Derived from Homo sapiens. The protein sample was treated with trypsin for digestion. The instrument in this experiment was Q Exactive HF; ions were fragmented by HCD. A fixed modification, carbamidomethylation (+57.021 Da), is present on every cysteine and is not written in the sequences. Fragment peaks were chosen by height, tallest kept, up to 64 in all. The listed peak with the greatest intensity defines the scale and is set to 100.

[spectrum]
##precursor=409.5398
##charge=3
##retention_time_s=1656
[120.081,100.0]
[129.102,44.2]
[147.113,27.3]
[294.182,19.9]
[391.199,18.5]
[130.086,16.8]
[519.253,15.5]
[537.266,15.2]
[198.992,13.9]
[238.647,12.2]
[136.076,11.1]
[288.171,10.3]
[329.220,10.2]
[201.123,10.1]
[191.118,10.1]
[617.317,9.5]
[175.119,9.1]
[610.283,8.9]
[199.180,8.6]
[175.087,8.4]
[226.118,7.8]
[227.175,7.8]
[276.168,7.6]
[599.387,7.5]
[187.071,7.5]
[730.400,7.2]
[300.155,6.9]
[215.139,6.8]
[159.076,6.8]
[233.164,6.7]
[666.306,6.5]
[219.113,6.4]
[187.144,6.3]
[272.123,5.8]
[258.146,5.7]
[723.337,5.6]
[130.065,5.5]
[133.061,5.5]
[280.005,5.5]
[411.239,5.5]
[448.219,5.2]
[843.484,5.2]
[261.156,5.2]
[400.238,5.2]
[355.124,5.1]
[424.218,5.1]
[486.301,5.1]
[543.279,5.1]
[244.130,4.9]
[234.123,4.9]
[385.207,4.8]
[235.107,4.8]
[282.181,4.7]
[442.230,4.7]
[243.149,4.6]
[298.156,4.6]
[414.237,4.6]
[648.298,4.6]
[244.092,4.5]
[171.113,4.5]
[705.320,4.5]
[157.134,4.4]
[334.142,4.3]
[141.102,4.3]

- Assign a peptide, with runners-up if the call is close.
  FKDLGEENFK
Est. probability: 99%

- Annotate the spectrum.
  m/z 120.08: imm F
m/z 129.10: y1-H2O
m/z 147.11: y1
m/z 294.18: y2
m/z 391.20: b3
m/z 130.09: y1-NH3
m/z 519.25: y4-H2O
m/z 537.27: y4
m/z 276.17: b2
m/z 300.16: int LGE
m/z 666.31: y5
m/z 723.34: y6
m/z 244.13: b4-NH3++
m/z 414.24: int KDLG
m/z 648.30: y5-H2O
m/z 705.32: y6-H2O

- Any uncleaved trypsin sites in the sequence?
  The sequence shows 1: after K2.

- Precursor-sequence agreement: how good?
  Calculated m/z: 409.5399; error: -0.3 ppm.

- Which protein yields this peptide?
  Albumin (ALB, P02768), residues 35 to 44.